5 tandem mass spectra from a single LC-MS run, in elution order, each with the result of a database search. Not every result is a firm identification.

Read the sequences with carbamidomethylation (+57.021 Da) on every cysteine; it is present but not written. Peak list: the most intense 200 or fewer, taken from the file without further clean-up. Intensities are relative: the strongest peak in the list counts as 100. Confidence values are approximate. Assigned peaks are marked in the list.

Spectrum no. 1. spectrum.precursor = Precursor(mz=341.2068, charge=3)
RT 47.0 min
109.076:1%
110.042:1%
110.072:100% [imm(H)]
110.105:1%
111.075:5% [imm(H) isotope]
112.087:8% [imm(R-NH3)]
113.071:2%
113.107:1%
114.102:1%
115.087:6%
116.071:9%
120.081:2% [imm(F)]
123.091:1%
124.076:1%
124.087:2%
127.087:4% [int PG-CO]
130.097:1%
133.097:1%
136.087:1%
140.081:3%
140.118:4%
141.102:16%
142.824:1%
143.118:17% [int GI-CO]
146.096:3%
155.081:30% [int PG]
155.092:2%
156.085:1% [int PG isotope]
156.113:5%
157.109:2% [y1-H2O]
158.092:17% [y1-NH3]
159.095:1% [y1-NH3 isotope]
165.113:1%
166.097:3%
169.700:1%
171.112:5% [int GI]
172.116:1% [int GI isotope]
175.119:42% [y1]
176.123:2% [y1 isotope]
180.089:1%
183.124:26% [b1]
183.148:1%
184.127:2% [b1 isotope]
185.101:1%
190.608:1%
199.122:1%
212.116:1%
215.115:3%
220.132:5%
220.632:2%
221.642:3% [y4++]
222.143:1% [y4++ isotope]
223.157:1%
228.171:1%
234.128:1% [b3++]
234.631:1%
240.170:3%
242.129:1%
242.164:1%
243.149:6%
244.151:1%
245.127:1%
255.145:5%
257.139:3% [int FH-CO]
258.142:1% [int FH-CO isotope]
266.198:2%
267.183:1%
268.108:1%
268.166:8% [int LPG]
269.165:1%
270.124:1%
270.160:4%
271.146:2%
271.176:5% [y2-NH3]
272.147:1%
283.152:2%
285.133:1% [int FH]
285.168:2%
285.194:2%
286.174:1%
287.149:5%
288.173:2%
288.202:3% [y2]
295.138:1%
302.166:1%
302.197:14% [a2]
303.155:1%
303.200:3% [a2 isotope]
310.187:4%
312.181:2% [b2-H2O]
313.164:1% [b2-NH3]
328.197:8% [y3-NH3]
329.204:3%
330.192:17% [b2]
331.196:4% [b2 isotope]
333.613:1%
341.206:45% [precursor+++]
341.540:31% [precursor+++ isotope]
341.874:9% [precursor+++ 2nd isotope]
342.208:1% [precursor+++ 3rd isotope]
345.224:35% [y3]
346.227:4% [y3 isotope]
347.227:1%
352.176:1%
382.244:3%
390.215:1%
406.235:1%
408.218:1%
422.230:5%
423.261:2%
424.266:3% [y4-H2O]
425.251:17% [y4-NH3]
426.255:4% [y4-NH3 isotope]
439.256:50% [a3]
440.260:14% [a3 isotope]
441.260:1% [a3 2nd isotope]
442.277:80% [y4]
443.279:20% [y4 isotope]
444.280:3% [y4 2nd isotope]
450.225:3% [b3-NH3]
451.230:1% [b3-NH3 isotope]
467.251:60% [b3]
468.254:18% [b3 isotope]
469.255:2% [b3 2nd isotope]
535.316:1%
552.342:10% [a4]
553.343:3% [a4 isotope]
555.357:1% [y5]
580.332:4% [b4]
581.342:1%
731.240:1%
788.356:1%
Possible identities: {"[Delta:H(2)C(2)]-RFHLPGIR": "90%"}
Modifications: an acetaldehyde adduct on the N-terminus; Calculated mass: 1020.5981 Da

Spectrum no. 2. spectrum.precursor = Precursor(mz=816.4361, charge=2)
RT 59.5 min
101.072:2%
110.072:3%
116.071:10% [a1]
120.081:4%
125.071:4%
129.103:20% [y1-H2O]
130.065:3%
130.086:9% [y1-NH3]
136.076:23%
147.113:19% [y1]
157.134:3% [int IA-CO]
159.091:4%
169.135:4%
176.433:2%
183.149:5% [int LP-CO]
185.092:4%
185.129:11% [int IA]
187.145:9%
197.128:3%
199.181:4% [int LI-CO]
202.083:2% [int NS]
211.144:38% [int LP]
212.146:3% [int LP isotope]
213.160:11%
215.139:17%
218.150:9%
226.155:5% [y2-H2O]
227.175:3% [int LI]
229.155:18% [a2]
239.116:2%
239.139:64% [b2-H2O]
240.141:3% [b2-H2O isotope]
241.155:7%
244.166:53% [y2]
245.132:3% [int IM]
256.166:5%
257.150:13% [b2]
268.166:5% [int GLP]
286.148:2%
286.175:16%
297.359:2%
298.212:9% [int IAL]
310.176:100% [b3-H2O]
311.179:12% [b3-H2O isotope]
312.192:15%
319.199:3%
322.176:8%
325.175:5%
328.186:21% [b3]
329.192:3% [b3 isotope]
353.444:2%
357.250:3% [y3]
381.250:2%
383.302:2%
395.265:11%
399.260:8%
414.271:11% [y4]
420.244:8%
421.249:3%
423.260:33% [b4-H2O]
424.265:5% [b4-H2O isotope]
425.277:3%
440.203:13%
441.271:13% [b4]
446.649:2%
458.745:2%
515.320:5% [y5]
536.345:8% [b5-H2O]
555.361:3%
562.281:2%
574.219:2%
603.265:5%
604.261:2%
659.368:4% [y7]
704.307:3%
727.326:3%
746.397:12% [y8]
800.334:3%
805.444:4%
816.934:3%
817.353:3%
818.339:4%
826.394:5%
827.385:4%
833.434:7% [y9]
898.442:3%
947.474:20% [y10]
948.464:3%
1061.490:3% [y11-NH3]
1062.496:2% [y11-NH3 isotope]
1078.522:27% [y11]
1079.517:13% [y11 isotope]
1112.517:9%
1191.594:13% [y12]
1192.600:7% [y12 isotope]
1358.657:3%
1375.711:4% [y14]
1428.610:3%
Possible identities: {"[Acetyl]-TIALIMNSSGSTGLPK": "80%"}

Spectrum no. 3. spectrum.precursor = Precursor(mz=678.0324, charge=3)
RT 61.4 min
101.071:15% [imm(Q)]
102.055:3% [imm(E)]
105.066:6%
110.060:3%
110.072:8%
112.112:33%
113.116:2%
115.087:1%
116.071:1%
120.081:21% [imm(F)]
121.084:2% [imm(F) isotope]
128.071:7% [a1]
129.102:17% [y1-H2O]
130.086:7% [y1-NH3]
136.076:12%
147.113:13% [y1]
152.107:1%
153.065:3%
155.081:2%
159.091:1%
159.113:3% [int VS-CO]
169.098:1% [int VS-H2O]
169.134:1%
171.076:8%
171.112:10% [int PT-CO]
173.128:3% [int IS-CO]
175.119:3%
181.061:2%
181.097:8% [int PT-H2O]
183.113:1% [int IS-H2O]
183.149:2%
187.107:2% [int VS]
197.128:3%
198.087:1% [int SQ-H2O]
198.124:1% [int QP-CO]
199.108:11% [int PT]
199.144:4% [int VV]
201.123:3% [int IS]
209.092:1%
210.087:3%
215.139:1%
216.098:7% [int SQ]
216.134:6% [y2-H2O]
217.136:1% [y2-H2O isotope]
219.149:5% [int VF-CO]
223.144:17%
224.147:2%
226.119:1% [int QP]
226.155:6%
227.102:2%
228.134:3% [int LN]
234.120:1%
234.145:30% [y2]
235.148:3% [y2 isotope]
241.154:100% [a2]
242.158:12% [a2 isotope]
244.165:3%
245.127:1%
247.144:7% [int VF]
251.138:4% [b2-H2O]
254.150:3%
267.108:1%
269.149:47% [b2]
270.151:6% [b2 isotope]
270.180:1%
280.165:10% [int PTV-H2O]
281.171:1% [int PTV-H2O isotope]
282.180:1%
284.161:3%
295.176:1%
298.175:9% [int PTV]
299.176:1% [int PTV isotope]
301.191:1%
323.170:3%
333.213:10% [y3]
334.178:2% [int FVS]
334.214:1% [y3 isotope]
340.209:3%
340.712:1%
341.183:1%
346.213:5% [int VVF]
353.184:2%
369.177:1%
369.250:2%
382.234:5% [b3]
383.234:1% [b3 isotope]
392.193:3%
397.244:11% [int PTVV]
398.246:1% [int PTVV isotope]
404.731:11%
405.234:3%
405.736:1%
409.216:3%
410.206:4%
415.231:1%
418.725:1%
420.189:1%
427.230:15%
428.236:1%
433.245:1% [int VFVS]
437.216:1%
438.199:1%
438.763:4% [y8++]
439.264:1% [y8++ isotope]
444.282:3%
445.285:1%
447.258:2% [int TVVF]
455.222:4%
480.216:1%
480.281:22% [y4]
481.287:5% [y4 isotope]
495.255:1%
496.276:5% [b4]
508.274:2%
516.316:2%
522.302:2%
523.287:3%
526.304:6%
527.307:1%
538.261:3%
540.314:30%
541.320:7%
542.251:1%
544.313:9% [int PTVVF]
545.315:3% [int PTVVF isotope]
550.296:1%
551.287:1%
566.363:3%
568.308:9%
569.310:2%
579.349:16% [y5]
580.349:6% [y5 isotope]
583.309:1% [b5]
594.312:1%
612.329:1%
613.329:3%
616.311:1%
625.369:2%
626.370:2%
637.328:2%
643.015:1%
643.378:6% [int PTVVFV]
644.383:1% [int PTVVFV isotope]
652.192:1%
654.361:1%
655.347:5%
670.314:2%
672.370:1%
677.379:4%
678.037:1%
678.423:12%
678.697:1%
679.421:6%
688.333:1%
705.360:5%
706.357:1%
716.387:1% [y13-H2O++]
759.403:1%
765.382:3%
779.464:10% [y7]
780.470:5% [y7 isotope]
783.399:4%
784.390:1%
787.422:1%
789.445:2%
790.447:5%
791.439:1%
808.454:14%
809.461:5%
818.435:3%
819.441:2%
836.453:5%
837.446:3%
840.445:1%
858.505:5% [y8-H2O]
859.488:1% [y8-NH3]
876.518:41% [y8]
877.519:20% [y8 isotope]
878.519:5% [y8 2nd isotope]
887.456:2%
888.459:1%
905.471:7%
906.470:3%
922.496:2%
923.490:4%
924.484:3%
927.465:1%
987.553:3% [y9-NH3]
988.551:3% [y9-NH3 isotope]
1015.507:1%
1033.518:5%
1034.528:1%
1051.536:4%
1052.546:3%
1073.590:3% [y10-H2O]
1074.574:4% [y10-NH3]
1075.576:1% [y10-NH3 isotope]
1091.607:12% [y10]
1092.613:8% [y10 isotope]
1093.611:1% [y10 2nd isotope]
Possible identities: {"[Delta:H(2)C(2)]-ELLNSMNISQPTVVFVSK": "90%"}
Modifications: an acetaldehyde adduct on the N-terminus; Calculated mass: 2031.0711 Da

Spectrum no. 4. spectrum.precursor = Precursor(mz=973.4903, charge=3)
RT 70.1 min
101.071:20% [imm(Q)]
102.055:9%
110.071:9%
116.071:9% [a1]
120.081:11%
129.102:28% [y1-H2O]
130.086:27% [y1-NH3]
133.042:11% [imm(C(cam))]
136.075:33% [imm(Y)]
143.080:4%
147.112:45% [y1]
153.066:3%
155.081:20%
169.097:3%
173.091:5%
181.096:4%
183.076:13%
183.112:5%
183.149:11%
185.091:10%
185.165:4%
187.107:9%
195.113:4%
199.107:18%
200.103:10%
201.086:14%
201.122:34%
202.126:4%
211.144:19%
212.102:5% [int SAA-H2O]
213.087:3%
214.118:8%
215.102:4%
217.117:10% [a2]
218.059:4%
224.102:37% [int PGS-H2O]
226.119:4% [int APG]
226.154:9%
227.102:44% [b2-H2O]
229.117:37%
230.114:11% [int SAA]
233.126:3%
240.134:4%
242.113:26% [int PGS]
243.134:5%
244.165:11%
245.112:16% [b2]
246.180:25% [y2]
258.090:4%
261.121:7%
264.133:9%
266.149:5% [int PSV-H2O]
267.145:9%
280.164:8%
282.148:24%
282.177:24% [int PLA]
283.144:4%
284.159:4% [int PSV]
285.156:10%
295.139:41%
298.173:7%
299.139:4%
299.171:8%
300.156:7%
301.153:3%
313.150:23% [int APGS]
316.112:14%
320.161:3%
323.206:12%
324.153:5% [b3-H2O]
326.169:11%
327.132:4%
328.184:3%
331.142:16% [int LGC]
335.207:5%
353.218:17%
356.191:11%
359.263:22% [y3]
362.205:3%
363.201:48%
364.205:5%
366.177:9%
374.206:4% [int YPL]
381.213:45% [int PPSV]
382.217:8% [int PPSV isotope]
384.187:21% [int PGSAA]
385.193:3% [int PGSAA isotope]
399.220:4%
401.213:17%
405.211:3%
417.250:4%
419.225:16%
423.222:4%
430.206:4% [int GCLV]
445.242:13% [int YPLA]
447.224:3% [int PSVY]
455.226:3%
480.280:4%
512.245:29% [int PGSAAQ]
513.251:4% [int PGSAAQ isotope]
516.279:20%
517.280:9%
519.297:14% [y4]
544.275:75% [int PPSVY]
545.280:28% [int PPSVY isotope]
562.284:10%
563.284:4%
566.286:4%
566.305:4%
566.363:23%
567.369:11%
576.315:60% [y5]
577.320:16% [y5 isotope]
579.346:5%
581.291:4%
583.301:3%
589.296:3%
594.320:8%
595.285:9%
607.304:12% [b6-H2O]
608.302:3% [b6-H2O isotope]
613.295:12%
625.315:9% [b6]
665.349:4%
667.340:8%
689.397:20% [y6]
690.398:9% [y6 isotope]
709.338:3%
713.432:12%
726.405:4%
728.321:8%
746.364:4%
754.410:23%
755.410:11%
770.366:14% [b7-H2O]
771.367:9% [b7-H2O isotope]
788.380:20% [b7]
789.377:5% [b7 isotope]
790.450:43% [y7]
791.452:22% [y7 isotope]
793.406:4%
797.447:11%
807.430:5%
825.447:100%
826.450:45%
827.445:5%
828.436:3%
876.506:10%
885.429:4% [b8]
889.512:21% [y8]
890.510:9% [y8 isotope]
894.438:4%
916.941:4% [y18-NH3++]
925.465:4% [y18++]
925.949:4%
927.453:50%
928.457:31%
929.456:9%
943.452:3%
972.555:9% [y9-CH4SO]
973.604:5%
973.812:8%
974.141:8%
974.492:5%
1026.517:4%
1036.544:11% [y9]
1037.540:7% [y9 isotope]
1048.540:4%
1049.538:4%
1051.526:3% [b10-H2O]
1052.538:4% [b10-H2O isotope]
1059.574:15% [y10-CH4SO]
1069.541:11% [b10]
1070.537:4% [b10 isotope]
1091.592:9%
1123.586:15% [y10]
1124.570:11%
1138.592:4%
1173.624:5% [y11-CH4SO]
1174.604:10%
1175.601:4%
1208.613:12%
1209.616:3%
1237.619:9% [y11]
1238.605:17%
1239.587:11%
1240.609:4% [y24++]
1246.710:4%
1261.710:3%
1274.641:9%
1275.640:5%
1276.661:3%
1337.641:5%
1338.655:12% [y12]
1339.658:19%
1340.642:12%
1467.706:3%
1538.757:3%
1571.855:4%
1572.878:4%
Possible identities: {"[Acetyl]-TTPPSVYPLAPGSAAQTNSM[Oxidation]VTLGCLVK": "85%"}
Modifications: acetylation on the N-terminus and oxidation on M20; Calculated mass: 2917.4565 Da

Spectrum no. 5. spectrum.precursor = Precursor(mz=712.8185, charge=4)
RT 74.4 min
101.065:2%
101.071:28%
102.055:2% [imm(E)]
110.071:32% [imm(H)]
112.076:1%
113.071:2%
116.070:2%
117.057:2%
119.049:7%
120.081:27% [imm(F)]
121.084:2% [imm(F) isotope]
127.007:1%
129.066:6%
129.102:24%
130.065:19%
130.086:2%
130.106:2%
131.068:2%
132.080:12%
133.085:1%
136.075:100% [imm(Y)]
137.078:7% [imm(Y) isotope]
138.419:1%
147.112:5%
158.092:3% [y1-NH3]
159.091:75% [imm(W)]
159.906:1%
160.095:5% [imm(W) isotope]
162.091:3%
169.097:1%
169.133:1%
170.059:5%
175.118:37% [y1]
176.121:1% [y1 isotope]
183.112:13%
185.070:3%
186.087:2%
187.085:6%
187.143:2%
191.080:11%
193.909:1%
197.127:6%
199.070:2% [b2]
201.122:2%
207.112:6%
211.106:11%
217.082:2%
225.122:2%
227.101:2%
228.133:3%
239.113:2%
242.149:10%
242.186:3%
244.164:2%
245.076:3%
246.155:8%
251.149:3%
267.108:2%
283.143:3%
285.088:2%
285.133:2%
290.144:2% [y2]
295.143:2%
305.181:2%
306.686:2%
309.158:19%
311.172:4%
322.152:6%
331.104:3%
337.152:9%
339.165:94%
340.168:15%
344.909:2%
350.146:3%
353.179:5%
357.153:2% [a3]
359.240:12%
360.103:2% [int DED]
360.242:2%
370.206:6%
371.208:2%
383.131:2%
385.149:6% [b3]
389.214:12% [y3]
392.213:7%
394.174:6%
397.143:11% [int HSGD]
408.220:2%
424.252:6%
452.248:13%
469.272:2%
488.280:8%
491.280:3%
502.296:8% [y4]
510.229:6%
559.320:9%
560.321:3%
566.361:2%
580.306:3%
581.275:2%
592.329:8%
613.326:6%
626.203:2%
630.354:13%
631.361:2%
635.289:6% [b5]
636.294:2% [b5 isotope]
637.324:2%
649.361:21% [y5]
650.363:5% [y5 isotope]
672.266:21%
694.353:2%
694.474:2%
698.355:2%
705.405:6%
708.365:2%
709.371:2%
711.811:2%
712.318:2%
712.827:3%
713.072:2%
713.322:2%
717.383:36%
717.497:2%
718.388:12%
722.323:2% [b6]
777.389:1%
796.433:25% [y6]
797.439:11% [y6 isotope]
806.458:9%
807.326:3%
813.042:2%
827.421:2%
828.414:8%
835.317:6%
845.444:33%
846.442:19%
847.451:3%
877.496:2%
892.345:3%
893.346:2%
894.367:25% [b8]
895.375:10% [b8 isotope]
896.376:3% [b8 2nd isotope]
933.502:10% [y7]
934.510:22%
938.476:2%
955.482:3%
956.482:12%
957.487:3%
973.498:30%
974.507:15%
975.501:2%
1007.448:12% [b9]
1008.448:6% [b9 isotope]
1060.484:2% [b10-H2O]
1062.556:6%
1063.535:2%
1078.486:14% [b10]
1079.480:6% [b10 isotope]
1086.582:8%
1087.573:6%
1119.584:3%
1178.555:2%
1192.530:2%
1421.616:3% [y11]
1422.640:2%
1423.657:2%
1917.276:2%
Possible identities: {"[Delta:H(2)C(2)]-DGWLHSGDIAYWDEDEHFFIVDR": "40%", "[Delta:H(2)C(2)]-DGWLHSGDLAYWDEDEHFFIVDR": "40%"}
The I/L forms fit the peaks equally well.

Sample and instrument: The enzyme used for digestion was trypsin. MS instrument: Q Exactive | fragmentation: HCD.